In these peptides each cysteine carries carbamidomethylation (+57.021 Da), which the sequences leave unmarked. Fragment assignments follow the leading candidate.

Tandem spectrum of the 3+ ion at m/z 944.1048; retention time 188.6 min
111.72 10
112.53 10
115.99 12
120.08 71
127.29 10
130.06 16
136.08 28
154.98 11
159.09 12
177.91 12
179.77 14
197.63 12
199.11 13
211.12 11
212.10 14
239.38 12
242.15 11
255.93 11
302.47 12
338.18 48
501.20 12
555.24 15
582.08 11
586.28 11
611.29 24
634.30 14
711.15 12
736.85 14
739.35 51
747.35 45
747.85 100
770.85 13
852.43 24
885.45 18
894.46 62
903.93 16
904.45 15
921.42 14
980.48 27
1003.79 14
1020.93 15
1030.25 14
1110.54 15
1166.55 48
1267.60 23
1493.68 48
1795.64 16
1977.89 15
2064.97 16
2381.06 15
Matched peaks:
- 338.18: y_2+ +YR
- 611.29: y_4+ +SW
- 739.35: y_5+ +Q
- 852.43: y_6+ +I
- 980.48: y_7+ +Q
- 1166.55: y_9+ +GE
- 1267.60: y_10+ +T
- 634.30: y_10++
- 1493.68: y_12+ +PE
- 747.35: y_12++
- 242.15: internal-QI
- 120.08: immonium F
- 136.08: immonium Y
- 159.09: immonium W
Proposed peptides:
#1 GAFNFDQETVIN(deam)PETGEQIQSWYR 0.35
#2 GAFNFDQETVINPETGEQIQSWYR selected as M+1 0.30
#3 GAFN(deam)FDQETVINPETGEQIQSWYR 0.15
#4 GAFNFDQ(deam)ETVINPETGEQIQSWYR 0.10
Taxon: Homo sapiens | Observed mass: 2829.293 Da

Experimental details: The biological material was derived from Homo sapiens. Conditions of this sample: material: cells; strain: 143B.TK- and its rho0 derivative (mixed); method: SILAC labelling, Q Exactive; silac mix: rho0 cells versus parental 143B.TK- cells; fraction: pH 4. Protease: trypsin. The fragments were produced by HCD.